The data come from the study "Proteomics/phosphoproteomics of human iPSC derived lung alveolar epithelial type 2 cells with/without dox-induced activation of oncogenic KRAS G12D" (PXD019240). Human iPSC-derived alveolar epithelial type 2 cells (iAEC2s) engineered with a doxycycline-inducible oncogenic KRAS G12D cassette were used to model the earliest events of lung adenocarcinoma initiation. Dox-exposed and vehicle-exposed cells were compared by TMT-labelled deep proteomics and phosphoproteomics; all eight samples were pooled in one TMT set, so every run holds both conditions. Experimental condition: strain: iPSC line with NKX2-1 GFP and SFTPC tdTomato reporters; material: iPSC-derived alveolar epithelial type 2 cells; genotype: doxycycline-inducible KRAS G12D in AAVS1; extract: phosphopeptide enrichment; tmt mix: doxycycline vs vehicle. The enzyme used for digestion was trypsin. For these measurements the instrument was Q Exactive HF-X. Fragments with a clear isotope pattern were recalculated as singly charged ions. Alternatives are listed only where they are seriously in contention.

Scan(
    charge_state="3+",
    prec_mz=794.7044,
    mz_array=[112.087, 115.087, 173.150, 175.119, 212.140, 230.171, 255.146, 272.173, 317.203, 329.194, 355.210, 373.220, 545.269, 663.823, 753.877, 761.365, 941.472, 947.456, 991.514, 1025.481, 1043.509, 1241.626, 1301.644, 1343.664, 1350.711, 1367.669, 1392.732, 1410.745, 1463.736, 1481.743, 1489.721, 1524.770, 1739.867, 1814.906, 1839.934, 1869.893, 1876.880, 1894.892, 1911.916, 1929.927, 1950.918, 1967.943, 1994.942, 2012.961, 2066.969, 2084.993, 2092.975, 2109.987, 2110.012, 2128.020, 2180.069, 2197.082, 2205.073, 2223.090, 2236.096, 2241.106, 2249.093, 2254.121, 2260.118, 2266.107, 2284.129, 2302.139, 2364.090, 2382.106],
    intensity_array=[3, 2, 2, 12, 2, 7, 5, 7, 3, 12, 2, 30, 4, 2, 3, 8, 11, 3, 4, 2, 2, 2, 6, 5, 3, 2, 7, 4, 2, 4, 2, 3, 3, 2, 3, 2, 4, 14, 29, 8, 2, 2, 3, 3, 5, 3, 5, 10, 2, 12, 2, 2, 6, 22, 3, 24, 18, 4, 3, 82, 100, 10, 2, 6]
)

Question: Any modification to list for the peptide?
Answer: Yes, record a TMT 6/10/11-plex tag on the N-terminus and phosphorylation on S9.

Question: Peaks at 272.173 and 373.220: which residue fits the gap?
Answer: It works out to 101.047, which fits threonine (T) (residue mass 101.048).

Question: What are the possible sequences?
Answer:
#1 (tmt)-SGQGSDRGS(ph)GSRPGIEGDTPR	probable
#2 (tmt)-SGQGSDRGSGS(ph)RPGIEGDTPR	unlikely
The site of the modification is ambiguous.

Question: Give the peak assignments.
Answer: 373.220 = y3, 1911.916 = b18-H3PO4, 175.119 = y1, 941.472 = y9, 761.365 = b6, 230.171 = cleaved tag, 272.173 = y2, 2382.106 = p, 255.146 = y2-NH3, 1343.664 = b12-H3PO4, 545.269 = y5, 112.087 = imm. R-NH3, 1739.867 = b16-H3PO4, 2012.961 = b19-H3PO4, 317.203 = b1, 355.210 = y3-H2O, 1241.626 = y12, 1367.669 = y14-H3PO4, 1043.509 = b9-H3PO4, 2110.012 = b20-H3PO4, 1967.943 = y20-H3PO4

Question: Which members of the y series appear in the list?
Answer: y1, y2, y3, y5, y9 and y12.